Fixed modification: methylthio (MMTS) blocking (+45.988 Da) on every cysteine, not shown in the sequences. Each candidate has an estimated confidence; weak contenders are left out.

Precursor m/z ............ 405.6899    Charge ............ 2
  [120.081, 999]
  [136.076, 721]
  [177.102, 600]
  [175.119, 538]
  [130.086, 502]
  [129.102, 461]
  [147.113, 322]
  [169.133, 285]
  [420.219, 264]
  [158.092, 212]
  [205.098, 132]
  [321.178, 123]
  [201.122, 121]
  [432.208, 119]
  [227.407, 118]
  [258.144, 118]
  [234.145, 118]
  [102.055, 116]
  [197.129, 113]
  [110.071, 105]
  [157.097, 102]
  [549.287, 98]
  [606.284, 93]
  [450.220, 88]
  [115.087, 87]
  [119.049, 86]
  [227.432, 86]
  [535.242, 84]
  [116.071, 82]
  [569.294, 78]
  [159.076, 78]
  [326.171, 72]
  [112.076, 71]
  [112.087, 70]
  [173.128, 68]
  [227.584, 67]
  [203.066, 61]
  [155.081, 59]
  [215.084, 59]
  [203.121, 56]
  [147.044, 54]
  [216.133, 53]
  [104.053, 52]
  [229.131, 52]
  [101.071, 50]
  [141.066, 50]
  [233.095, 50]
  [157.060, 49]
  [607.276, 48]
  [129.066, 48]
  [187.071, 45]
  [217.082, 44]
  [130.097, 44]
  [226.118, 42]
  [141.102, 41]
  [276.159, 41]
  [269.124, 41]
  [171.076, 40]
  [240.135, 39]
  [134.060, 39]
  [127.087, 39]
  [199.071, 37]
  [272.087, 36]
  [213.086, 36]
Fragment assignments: 120.081 is immonium F, 177.102 is a2, 175.119 is y1, 420.219 is y4, 158.092 is y1-17, 205.098 is b2, 606.284 is y6, 535.242 is y5, 112.087 is immonium R-17, 229.131 is y2-17
Best candidate: GFADSSAR, high, 95%
Formula: C33H51N11O13; Cleavages seen: 4 of 7; Protein match: Zinc finger protein 48 (ZNF48, Q96MX3); Organism: Homo sapiens; Precursor neutral mass: 809.365 Da

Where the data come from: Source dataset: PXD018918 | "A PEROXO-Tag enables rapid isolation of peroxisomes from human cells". The biological material was derived from Homo sapiens. The study introduces a peroxisome-targeted 3XHA epitope tag (PEROXO-Tag) and an anti-HA immunoprecipitation workflow for rapid isolation of peroxisomes from HEK293T cells, characterised by proteomics. For digestion, trypsin was used. Source instrument: Q Exactive HF-X.